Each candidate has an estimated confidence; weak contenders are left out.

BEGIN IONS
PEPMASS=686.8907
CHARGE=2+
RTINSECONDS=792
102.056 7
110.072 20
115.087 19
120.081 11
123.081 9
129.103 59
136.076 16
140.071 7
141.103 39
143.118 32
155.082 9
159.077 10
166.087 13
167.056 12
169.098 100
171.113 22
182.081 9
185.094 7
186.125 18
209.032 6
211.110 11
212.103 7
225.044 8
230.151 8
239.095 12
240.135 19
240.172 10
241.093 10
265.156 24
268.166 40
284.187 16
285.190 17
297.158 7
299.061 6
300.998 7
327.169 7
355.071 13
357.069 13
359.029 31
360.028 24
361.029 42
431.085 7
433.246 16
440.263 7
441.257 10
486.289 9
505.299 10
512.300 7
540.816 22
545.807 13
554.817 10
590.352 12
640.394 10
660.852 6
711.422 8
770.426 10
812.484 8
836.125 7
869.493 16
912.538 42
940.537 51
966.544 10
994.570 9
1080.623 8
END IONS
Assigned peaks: 166.087 = y1; 265.156 = y2; 433.246 = y4; 171.113 = b2; 441.257 = b4; 512.300 = b5; 640.394 = b6; 711.422 = b7; 812.484 = b8; 869.493 = b9; 940.537 = b10; 554.817 = b12++; 545.807 = b12-H2O++; 143.118 = a2; 912.538 = a10; 240.135 = int APA; 268.166 = int PAV; 297.158 = int GAPA; 327.169 = int TGAP; 120.081 = immonium F
Possible identities:
1) AVNRAKATGAPAVF: confident, 99%
Elemental formula: C61H101N19O17; Monoisotopic mass: 1371.7623 Da; Matched intensity: 34%; Backbone bonds with an ion: 10 of 13; From protein: Isocitrate dehydrogenase [NADP] (idh, A0A0K2G8E9); Residues: 474-487; Organism: Nitrospira moscoviensis; Residues the ladder does not order: A1-V2, N3-R4, P11-A12

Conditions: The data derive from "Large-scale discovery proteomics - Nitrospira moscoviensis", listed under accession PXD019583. Taxon: Nitrospira moscoviensis. The sample: strain: M-1; genome: NZ_CP011801.1; material: cells; medium: NOB mineral salts medium with nitrite; setting: membrane bioreactor, steady state; extract: membrane protein fraction (DDM solubilised). Protease used: chymotrypsin. Instrument of acquisition: Q Exactive.